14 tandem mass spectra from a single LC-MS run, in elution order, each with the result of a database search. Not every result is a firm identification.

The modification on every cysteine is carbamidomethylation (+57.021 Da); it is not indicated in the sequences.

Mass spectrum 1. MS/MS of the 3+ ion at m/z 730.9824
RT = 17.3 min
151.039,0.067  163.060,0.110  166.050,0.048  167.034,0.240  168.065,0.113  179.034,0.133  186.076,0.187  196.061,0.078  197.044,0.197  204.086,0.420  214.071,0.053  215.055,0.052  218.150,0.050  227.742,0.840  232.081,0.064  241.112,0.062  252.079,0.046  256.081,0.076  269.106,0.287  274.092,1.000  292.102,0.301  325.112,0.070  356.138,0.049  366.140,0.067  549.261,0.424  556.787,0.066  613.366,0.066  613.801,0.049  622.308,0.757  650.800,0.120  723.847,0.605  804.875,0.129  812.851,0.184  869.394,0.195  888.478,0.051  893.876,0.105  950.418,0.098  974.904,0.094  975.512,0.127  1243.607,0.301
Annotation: oxonium HexNAc-2H2O at 168.065; oxonium HexNAc-H2O at 186.076; oxonium HexNAc at 204.086; y2+ at 218.150; a2+ at 241.112; b2+ at 269.106; oxonium NeuAc-H2O at 274.092; oxonium NeuAc at 292.102; b3+ at 356.138; oxonium HexHexNAc at 366.140; b11++ at 549.261; y11++ at 556.787; y6+ at 613.366; Y0++ at 622.308; Y1++ at 723.847; y9+ at 888.478; y10+ at 975.512; Y0+ at 1243.607
Peptide call: MHSTSSPQAVAK and O-linked sugar of composition HexNAc1Hex1NeuAc2 (+947.323 Da), position not fixed by the fragments
Reliability: probable
Other possibilities: n/a

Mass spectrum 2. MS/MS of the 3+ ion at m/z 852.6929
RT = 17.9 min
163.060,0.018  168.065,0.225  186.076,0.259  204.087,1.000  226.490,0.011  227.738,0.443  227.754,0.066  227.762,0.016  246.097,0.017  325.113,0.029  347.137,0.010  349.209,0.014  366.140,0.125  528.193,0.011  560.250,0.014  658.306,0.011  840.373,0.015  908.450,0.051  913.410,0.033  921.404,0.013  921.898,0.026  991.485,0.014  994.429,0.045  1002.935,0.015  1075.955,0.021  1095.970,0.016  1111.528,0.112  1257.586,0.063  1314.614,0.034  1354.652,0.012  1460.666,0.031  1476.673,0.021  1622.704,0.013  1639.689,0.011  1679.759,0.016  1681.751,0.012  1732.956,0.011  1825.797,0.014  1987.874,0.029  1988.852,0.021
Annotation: oxonium HexNAc-2H2O at 168.065; oxonium HexNAc-H2O at 186.076; oxonium HexNAc at 204.087; b3+ at 347.137; y3+ at 349.209; oxonium HexHexNAc at 366.140; oxonium Hex2HexNAc at 528.193; b5+ at 560.250; Y0+ at 908.450; Y1+ at 1111.528; Y1+Fuc+ at 1257.586; Y2+ at 1314.614; Y2+Fuc+ at 1460.666; Y3+ at 1476.673
Peptide call: SCVN[+1647.6132]VTTK
Reliability: probable
Other possibilities: n/a
Chemical formula: C100H170N16O58S
Explained intensity: 67%
Cleavages seen: 2 of 7
Order not shown by the fragments: S1-V3, N4-V5, T6-K8

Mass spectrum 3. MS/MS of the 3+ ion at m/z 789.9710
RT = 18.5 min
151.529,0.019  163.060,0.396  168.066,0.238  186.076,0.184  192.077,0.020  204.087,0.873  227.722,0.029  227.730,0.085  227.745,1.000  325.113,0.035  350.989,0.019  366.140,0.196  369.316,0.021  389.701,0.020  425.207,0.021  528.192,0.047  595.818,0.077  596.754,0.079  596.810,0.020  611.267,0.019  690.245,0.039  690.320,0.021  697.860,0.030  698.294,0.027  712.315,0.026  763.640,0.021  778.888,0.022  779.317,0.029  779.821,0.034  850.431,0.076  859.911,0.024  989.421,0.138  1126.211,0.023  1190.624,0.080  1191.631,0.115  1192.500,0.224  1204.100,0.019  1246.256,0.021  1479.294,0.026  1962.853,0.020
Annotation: oxonium HexNAc-2H2O at 168.066; oxonium HexNAc-H2O at 186.076; oxonium HexNAc at 204.087; oxonium HexHexNAc at 366.140; y3+ at 425.207; oxonium Hex2HexNAc at 528.192; Y1++ at 596.754; y5+ at 611.267; Y2++ at 698.294; y6+ at 712.315; Y3++ at 779.317; Y3++ iso1 at 779.821; Y0+ at 989.421; Y1+ at 1192.500
Peptide call: N[+1378.4757]YTADYDK
Reliability: probable
Other possibilities: n/a
Chemical formula: C95H146N12O57
Explained intensity: 48%
Cleavages seen: 3 of 7
Order not shown by the fragments: N1-Y2, A4-D5, Y6-K8

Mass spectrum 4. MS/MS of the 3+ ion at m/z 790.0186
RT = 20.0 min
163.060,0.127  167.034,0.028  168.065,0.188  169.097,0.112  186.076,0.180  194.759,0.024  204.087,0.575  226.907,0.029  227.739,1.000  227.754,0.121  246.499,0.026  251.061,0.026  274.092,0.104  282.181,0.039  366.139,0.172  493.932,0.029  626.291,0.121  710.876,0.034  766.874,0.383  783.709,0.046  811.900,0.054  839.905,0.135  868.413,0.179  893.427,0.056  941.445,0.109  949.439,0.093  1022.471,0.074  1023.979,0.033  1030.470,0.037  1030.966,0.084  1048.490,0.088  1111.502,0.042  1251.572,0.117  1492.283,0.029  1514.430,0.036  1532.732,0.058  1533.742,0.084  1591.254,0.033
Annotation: no assignments
Peptide call: none found

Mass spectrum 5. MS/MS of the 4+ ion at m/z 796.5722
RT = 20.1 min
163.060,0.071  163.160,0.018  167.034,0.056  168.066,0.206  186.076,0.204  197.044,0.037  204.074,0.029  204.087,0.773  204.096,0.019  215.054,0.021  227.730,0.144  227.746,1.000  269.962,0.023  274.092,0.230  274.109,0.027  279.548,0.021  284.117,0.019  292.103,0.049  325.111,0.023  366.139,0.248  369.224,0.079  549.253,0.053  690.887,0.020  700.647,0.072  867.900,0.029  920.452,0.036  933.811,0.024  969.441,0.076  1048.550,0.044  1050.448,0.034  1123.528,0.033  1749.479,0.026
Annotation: no assignments
Peptide call: not identified

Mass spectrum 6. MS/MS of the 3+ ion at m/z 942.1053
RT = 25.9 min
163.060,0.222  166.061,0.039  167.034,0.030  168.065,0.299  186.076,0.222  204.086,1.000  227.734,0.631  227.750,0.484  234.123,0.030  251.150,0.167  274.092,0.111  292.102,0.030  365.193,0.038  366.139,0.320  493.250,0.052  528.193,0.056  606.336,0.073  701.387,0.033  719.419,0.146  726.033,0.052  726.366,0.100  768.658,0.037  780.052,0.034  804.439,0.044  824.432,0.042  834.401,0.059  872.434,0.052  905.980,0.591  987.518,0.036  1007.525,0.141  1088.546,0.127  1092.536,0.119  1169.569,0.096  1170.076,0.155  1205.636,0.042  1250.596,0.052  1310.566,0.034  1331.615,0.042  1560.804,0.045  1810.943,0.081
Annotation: oxonium HexNAc-2H2O at 168.065; oxonium HexNAc-H2O at 186.076; oxonium HexNAc at 204.086; b2+ at 251.150; b3+ at 365.193; oxonium HexHexNAc at 366.139; b4+ at 493.250; oxonium Hex2HexNAc at 528.193; b5+ at 606.336; b6+ at 719.419; Y3+++ at 726.033; Y3+++ iso1 at 726.366; Y4+++ at 780.052; Y0++ at 804.439; y8-NH3+ at 872.434; Y1++ at 905.980; Y2++ at 1007.525; Y3++ at 1088.546; Y4++ at 1169.569; Y4++ iso1 at 1170.076; Y5++ at 1250.596; Y1+ at 1810.943
Peptide call: LHNQLLPNTTTVEK carrying about 1216 Da of N-glycan of unsettled composition
Reliability: probable
Other possibilities: n/a

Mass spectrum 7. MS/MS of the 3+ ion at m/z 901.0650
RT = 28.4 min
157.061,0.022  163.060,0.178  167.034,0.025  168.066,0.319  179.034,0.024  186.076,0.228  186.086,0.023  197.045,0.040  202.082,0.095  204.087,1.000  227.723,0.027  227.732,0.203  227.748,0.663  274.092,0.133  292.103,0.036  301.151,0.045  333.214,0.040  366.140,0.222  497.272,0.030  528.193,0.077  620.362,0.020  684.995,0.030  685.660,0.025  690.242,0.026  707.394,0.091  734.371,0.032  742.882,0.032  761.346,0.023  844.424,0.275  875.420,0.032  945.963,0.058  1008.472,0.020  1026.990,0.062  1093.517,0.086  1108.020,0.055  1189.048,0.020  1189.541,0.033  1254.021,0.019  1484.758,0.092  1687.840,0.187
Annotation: oxonium HexNAc-2H2O at 168.066; oxonium HexNAc-H2O at 186.076; b2+ at 202.082; oxonium HexNAc at 204.087; b3+ at 301.151; y3+ at 333.214; oxonium HexHexNAc at 366.140; oxonium Hex2HexNAc at 528.193; y6+ at 620.362; Y3+++ at 684.995; y7+ at 707.394; Y0++ at 742.882; b7-NH3+ at 761.346; Y1++ at 844.424; Y2++ at 945.963; Y3++ at 1026.990; Y4++ at 1108.020; Y5++ at 1189.048; Y5++ iso1 at 1189.541; Y0+ at 1484.758; Y1+ at 1687.840
Peptide call: SNVSYNISSTVSVK with an N-glycan of about 1216 Da, composition not settled
Reliability: probable
Other possibilities: n/a

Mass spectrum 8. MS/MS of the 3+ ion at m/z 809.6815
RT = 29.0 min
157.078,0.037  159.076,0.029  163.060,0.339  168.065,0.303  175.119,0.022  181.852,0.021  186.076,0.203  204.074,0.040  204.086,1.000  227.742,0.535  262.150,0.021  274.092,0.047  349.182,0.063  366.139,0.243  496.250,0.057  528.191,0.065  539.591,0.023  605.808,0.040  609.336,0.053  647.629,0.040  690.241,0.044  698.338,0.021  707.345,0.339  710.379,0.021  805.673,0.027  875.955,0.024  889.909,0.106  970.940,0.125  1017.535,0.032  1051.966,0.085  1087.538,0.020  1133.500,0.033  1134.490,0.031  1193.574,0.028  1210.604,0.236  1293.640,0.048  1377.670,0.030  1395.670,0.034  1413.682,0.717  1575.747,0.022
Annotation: a2+ at 159.076; oxonium HexNAc-2H2O at 168.065; y1+ at 175.119; oxonium HexNAc-H2O at 186.076; oxonium HexNAc at 204.086; y2+ at 262.150; y3+ at 349.182; oxonium HexHexNAc at 366.139; y4+ at 496.250; oxonium Hex2HexNAc at 528.191; Y2+++ at 539.591; Y0++ at 605.808; y5+ at 609.336; Y4+++ at 647.629; b7-NH3+ at 698.338; Y1++ at 707.345; y6+ at 710.379; Y3++ at 889.909; Y4++ at 970.940; Y5++ at 1051.966; Y0+ at 1210.604; Y1+ at 1413.682
Peptide call: GELNSTLFSSR plus an N-glycan near 1216 Da; its composition is open
Reliability: probable
Other possibilities: n/a

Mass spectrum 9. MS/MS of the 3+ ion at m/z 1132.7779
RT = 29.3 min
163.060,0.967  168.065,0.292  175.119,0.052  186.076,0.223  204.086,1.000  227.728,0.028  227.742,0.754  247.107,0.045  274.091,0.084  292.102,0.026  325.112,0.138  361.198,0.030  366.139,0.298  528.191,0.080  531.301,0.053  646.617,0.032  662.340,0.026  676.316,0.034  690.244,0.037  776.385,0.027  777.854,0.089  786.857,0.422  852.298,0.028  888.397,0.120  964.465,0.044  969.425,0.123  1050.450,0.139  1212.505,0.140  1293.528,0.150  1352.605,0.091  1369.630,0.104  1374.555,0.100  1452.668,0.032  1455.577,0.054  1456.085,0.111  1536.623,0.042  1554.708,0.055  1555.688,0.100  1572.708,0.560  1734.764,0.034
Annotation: oxonium HexNAc-2H2O at 168.065; y1+ at 175.119; oxonium HexNAc-H2O at 186.076; oxonium HexNAc at 204.086; y2+ at 361.198; oxonium HexHexNAc at 366.139; oxonium Hex2HexNAc at 528.191; y4+ at 531.301; Y3+++ at 646.617; y5+ at 662.340; y6+ at 776.385; Y1++ at 786.857; Y2++ at 888.397; y8+ at 964.465; Y3++ at 969.425; Y4++ at 1050.450; Y0+ at 1369.630; Y1+ at 1572.708
Peptide call: QYNSTNMGLWR plus an N-glycan near 2027 Da; its composition is open
Reliability: probable
Other possibilities: n/a

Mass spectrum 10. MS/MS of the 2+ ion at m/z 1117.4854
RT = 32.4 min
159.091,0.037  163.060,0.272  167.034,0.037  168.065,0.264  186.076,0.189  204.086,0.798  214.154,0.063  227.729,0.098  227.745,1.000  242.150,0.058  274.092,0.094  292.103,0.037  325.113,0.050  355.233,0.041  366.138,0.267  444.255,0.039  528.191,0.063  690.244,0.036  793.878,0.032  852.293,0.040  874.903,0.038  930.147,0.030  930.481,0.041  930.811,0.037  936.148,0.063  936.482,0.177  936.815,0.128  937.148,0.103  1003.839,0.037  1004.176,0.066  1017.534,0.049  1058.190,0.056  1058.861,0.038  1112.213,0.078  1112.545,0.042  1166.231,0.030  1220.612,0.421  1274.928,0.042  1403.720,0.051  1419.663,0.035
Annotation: no assignments
Peptide call: unidentified

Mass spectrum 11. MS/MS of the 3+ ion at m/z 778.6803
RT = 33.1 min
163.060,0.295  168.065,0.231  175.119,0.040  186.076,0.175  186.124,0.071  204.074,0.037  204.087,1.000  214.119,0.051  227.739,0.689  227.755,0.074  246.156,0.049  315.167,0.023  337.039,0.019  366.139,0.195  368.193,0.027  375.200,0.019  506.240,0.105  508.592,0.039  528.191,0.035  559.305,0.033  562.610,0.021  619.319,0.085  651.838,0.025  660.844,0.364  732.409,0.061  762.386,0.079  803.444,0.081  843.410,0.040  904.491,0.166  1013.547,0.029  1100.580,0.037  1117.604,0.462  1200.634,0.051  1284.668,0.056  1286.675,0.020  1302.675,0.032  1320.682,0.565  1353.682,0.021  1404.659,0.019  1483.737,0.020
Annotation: oxonium HexNAc-2H2O at 168.065; y1+ at 175.119; oxonium HexNAc-H2O at 186.076; a2+ at 186.124; oxonium HexNAc at 204.087; b2+ at 214.119; y2+ at 246.156; b3+ at 315.167; oxonium HexHexNAc at 366.139; b4-H2O+ at 368.193; y3+ at 375.200; y4+ at 506.240; Y2+++ at 508.592; oxonium Hex2HexNAc at 528.191; Y0++ at 559.305; Y3+++ at 562.610; y5+ at 619.319; Y1++ at 660.844; y6+ at 732.409; Y2++ at 762.386; y7+ at 803.444; Y3++ at 843.410; y8+ at 904.491; Y0+ at 1117.604; Y1+ at 1320.682
Peptide call: N[+1216.4229]VTALLMEAR
Reliability: probable
Other possibilities: n/a
Chemical formula: C93H160N16O50S
Explained intensity: 74%
Cleavages seen: 8 of 9
Order not shown by the fragments: N1-V2

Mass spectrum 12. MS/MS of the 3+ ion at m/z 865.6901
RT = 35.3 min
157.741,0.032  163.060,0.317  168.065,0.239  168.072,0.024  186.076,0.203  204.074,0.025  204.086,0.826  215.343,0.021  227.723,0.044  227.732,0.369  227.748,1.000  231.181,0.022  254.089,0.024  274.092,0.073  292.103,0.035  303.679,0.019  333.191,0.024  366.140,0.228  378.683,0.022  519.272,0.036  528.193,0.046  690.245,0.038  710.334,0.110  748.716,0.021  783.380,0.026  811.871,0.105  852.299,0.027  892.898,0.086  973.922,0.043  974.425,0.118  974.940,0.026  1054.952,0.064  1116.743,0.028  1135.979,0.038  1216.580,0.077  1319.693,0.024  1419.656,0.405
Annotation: oxonium HexNAc-2H2O at 168.065; oxonium HexNAc-H2O at 186.076; oxonium HexNAc at 204.086; y2+ at 333.191; oxonium HexHexNAc at 366.140; y3+ at 519.272; oxonium Hex2HexNAc at 528.193; Y1++ at 710.334; y5+ at 783.380; Y2++ at 811.871; Y3++ at 892.898; Y4++ at 973.922; Y5++ at 1054.952; Y0+ at 1216.580; Y1+ at 1419.656
Peptide call: GYNVTYWWK carrying about 1378 Da of N-glycan of unsettled composition
Reliability: probable
Other possibilities: n/a

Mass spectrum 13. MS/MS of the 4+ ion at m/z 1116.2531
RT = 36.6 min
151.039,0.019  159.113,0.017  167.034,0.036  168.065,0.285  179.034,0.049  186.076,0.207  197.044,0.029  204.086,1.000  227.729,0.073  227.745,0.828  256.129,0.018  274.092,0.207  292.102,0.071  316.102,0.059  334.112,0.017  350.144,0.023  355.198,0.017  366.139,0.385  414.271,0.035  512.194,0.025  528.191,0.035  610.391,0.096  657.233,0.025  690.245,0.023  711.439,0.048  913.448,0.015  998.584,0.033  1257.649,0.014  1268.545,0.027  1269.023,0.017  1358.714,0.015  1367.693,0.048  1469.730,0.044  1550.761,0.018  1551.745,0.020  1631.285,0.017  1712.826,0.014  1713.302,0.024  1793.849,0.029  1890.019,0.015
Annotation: a2+ at 159.113; oxonium HexNAc-2H2O at 168.065; oxonium HexNAc-H2O at 186.076; oxonium HexNAc at 204.086; b3-H2O+ at 256.129; b4-H2O+ at 355.198; oxonium HexHexNAc at 366.139; y4+ at 414.271; oxonium HexHexNAcFuc at 512.194; oxonium Hex2HexNAc at 528.191; y6+ at 610.391; y7+ at 711.439; y10+ at 998.584; y13+ at 1358.714; Y1++ at 1367.693; Y4++ at 1631.285
Peptide call: SVSVAAGDSATLNCTVSSLTPVGPIK with an N-glycan of about 1931 Da, composition not settled
Reliability: probable
Other possibilities: n/a

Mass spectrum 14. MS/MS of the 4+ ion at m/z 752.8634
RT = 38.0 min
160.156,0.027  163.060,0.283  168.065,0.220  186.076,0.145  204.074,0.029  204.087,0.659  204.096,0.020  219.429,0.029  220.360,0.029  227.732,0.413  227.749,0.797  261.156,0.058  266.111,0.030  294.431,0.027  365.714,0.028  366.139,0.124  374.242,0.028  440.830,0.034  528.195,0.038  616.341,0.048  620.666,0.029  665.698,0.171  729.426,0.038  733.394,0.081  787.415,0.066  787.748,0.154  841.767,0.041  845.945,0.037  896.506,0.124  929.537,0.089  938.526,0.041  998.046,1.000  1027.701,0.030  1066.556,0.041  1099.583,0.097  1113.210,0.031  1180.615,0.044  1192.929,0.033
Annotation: oxonium HexNAc-2H2O at 168.065; oxonium HexNAc-H2O at 186.076; oxonium HexNAc at 204.087; y2+ at 261.156; oxonium HexHexNAc at 366.139; y3+ at 374.242; oxonium Hex2HexNAc at 528.195; y5+ at 616.341; Y1+++ at 665.698; y6+ at 729.426; Y2+++ at 733.394; Y3+++ at 787.415; Y3+++ iso1 at 787.748; Y0++ at 896.506; y8+ at 929.537; Y1++ at 998.046; Y2++ at 1099.583; Y3++ at 1180.615
Peptide call: IN[+1216.4229]NTHALVSLLQNLNK
Reliability: probable
Other possibilities: n/a
Chemical formula: C124H210N26O59
Explained intensity: 61%
Cleavages seen: 5 of 15
Order not shown by the fragments: I1-V8, S9-L10, Q12-N13, N15-K16

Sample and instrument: Proteolysis was carried out with trypsin. Fragmentation by HCD.